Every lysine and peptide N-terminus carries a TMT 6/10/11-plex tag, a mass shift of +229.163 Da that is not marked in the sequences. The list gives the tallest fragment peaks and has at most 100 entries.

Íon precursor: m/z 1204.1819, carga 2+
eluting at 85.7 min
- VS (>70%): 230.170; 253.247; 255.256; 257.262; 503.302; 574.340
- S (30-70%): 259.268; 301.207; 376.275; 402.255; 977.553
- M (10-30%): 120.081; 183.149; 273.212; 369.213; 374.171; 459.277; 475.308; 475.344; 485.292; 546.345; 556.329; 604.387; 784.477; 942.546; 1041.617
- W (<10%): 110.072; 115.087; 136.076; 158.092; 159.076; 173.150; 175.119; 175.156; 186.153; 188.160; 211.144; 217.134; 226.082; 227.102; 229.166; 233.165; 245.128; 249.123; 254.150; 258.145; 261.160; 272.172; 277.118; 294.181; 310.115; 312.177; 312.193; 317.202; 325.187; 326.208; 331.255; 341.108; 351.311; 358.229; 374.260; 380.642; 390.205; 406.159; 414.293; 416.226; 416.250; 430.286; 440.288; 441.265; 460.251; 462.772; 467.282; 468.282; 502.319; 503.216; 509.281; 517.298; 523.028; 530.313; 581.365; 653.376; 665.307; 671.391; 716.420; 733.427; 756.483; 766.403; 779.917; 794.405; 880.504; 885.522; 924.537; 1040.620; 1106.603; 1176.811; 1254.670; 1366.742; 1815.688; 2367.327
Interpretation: ATTAPLTGVIFEPFEEVK
ID confidence: confident
Modifications: only the fixed ones
Elemental formula: C107[13C]8H181N21[15N]2O32
Backbone bonds with an ion: 16 of 17
Precursor neutral mass: 2406.349 Da
Peptide ends: one end was not made by the enzyme
Peak labels: 120.081 = immonium F, 159.076 = int TG, 183.149 = int PL-CO, 211.144 = int PL, 217.134 = int PF-CO, 227.102 = int EP, 230.170 = tag ion, 233.165 = int IF-CO, 245.128 = int PF, 249.123 = int FE-CO, 258.145 = int TGV, 261.160 = int IF, 273.212 = a1, 277.118 = int FE, 294.181 = int PLT-H2O, 301.207 = b1, 312.193 = int PLT, 369.213 = int PLTG, 374.171 = int FEP, 374.260 = a2, 376.275 = y1, 390.205 = int IFE, 402.255 = b2, 406.159 = int FEE, 468.282 = int PLTGV, 475.308 = a3, 475.344 = y2, 485.292 = b3-H2O, 503.216 = int EPFE, 503.302 = b3, 546.345 = a4, 556.329 = b4-H2O, 574.340 = b4, 581.365 = int PLTGVI, 604.387 = y3, 653.376 = b5-H2O, 671.391 = b5, 733.427 = y4, 756.483 = a6, 784.477 = b6, 880.504 = y5, 885.522 = b7, 924.537 = b8-H2O, 942.546 = b8, 977.553 = y6, 1041.617 = b9, 1106.603 = y7, 1366.742 = y9

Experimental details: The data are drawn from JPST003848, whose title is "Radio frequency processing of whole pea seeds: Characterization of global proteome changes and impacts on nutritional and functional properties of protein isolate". The sample derives from Lathyrus oleraceus subsp. oleraceus. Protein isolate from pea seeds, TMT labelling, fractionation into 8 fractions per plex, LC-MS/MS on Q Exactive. Cleavage enzyme: trypsin. Analysis was carried out on Q Exactive.